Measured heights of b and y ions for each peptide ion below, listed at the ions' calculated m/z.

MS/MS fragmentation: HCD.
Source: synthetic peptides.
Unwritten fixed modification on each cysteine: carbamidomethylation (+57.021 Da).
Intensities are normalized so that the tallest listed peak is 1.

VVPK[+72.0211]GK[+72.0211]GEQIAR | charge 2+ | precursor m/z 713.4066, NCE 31
175.119   0.06 y1;
199.144   0.06 b2;
246.156   0.04 y2;
337.185   0.01 y6^2;
359.240   0.02 y3;
487.299   0.01 y4;
496.313   0.01 b4;
553.334   0.01 b5;
565.812   0.04 y9^2;
614.338   1.00 y10^2;
663.872   0.03 y11^2;
673.363   0.07 y6;
753.451   0.01 b6;
873.479   0.01 y7;
930.500   0.14 y8;
1130.616   0.07 y9;
1227.669   0.21 y10

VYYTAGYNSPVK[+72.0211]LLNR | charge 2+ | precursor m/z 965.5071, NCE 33
175.119   0.22 y1;
263.139   0.45 b2;
289.162   0.12 y2;
402.246   0.17 y3;
426.202   0.08 b3;
499.803   0.03 y8^2;
515.330   0.19 y4;
527.250   0.04 b4;
715.446   0.16 y5;
814.515   0.04 y6;
911.567   0.66 y7;
998.599   0.43 y8;
1112.642   0.73 y9;
1275.706   0.34 y10;
1332.727   1.00 y11;
1403.764   0.52 y12;
1504.812   0.33 y13;
1667.875   0.12 y14

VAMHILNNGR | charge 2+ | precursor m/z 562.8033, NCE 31
171.113   0.28 b2;
175.119   0.16 y1;
232.140   0.06 y2;
302.153   0.03 b3;
343.701   0.01 y6^2;
346.183   0.07 y3;
412.230   0.84 y7^2;
439.212   0.36 b4;
460.226   0.27 y4;
477.751   0.29 y8^2;
513.269   0.23 y9^2;
552.296   0.13 b5;
573.310   1.00 y5;
665.380   0.04 b6;
686.394   0.92 y6;
779.423   0.02 b7;
823.453   0.42 y7;
893.466   0.01 b8;
950.488   0.01 b9;
954.494   0.11 y8;
1025.531   0.02 y9

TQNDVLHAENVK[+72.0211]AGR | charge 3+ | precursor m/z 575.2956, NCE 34
175.119   1.00 y1;
230.114   0.28 b2;
232.140   0.10 y2;
303.178   0.29 y3;
503.294   0.26 y4;
527.275   0.61 y9^2;
583.817   0.10 y10^2;
716.405   0.23 y6;
747.887   0.48 y13^2;
845.448   0.28 y7;
916.485   0.75 y8;
1053.544   0.42 y9;
1166.628   0.14 y10

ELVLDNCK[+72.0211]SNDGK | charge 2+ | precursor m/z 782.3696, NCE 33
147.113   0.13 y1;
204.134   0.19 y2;
243.134   1.00 b2;
319.161   0.11 y3;
342.202   0.28 b3;
433.204   0.14 y4;
520.236   0.44 y5;
570.313   0.02 b5;
720.352   0.20 y6

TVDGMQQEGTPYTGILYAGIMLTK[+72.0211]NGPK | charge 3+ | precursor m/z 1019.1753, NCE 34
147.113   0.26 y1;
201.123   0.28 b2;
244.166   0.20 y2;
301.187   0.30 y3;
316.150   0.23 b3;
415.230   0.48 y4;
615.346   0.46 y5;
716.394   0.60 y6;
829.478   0.69 y7;
960.518   0.73 y8;
1130.624   1.00 y10;
1201.661   0.45 y11;
1364.724   0.54 y12

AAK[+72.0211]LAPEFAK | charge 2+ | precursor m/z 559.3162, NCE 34
143.081   0.14 b2;
147.113   0.09 y1;
218.150   0.10 y2;
296.160   0.01 y5^2;
343.198   0.99 b3;
365.218   0.31 y3;
456.282   0.08 b4;
488.279   0.09 y8^2;
494.261   0.06 y4;
523.798   0.01 y9^2;
527.319   0.02 b5;
591.314   1.00 y5;
662.351   0.97 y6;
753.414   0.01 b7;
775.435   0.85 y7;
900.483   0.01 b8;
975.551   0.19 y8;
1046.588   0.01 y9

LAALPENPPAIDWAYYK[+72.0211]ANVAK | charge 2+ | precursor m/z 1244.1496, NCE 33
147.113   0.13 y1;
185.128   0.68 b2;
218.150   0.14 y2;
256.166   1.00 b3;
317.218   0.06 y3;
431.261   0.11 y4;
502.298   0.14 y5;
702.414   0.07 y6;
865.478   0.21 y7;
889.959   0.48 y15^2;
1028.541   0.24 y8;
1099.578   0.20 y9;
1285.658   0.20 y10;
1400.684   0.20 y11;
1513.769   0.09 y12;
1584.806   0.07 y13;
1681.858   0.19 y14;
1778.911   0.33 y15

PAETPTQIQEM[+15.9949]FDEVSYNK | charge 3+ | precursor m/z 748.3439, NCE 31
131.081   0.09 y2^2;
147.113   0.61 y1;
169.097   0.12 b2;
261.156   0.30 y2;
298.140   1.00 b3;
399.187   0.18 b4;
424.219   0.14 y3;
496.240   0.11 b5;
511.251   0.49 y4;
574.750   0.03 y9^2;
610.320   0.06 y5;
725.346   0.36 b7;
739.362   0.32 y6;
838.430   0.14 b8;
854.389   0.31 y7;
966.489   0.08 b9;
1001.457   0.15 y8;
1095.532   0.41 b10;
1277.535   0.11 y10;
1405.594   0.01 y11

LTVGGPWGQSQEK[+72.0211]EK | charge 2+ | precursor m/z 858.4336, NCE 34
147.113   0.46 y1;
215.139   0.70 b2;
276.155   0.16 y2;
476.271   0.34 y3;
605.314   0.31 y4;
644.812   0.16 y10^2;
733.373   0.14 y5;
820.405   0.56 y6;
948.463   0.32 y7;
1005.485   1.00 y8;
1191.564   0.25 y9;
1288.617   0.19 y10